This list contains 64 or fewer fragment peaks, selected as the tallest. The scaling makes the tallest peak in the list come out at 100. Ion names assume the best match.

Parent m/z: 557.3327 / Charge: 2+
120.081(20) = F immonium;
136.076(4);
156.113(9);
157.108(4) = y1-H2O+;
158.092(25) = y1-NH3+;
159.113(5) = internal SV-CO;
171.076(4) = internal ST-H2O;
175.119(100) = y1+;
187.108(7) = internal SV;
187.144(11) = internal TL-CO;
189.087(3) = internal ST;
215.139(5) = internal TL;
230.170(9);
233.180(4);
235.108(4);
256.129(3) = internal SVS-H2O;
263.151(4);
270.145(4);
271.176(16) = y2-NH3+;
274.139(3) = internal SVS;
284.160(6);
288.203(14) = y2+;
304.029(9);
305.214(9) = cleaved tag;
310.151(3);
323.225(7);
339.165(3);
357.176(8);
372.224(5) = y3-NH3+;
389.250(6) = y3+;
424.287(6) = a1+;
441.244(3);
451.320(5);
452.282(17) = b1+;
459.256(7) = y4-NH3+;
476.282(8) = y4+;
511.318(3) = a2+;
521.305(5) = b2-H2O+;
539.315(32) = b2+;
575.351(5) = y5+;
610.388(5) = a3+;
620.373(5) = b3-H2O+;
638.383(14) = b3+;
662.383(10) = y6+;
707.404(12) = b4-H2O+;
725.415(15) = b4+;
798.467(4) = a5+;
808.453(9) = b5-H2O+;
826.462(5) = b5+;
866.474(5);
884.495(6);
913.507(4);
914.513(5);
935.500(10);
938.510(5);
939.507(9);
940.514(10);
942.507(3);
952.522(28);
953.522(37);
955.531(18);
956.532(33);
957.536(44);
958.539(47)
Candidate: [TMTpro]-FSVSTLR
Certainty: near certain, 99%
Modified residues: a TMTpro tag on the N-terminus | Molecular formula: C44[13C]7H85N11[15N]2O14 | Theoretical neutral mass: 1112.6514 Da | Precursor error: -0.5 ppm | Share of listed intensity explained: 54% | Cleavages seen: 6 of 6 | Residues the ladder does not order: none

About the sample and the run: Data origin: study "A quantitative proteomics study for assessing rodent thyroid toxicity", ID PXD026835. Derived from Rattus norvegicus. Recorded for this sample: strain: Wistar (RjHan:WI), male; material: liver; fraction: 2. Proteolysis was carried out with trypsin. Instrument = Q Exactive HF; fragmentation = HCD.